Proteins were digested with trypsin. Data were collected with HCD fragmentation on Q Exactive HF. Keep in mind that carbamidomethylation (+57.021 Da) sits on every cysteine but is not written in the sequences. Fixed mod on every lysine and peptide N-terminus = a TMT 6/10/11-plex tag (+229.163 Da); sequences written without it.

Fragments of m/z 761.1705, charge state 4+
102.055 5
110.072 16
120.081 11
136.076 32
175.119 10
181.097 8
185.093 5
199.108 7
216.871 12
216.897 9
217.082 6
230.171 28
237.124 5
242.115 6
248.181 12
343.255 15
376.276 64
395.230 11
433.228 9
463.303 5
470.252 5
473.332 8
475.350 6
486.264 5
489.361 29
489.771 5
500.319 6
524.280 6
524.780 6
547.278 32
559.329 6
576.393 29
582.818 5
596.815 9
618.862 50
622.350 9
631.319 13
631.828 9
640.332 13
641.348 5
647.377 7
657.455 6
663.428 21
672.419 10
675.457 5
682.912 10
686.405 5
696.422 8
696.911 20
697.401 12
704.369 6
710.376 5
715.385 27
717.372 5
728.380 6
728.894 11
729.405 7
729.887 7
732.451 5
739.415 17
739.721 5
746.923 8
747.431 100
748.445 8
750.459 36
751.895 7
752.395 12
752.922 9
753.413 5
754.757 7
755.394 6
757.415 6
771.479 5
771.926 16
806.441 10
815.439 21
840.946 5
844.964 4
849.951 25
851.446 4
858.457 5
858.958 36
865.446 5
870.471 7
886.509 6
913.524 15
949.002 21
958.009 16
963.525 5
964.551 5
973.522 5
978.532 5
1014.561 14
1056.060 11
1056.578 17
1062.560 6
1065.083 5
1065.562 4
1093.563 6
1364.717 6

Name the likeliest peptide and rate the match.
IPSKDEDADISSPTLTYSSSLK (prob. 99%)

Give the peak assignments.
376.276 y1, 750.459 y5, 858.958 b12^2+, 136.076 Imm-Y, 576.393 y3, 489.361 y2, 230.171 tag ion, 715.385 b9^2+, 849.951 b12-18^2+, 663.428 y4, 949.002 b14-18^2+, 815.439 b11^2+, 771.926 b10^2+, 958.009 b14^2+, 913.524 y6, 343.255 b1, 1014.561 y7, 1056.060 b16-18^2+, 806.441 b11-18^2+, 622.350 b7^2+, 500.319 b5^2+, 102.055 Imm-E, 732.451 y5-18, 1065.083 b16^2+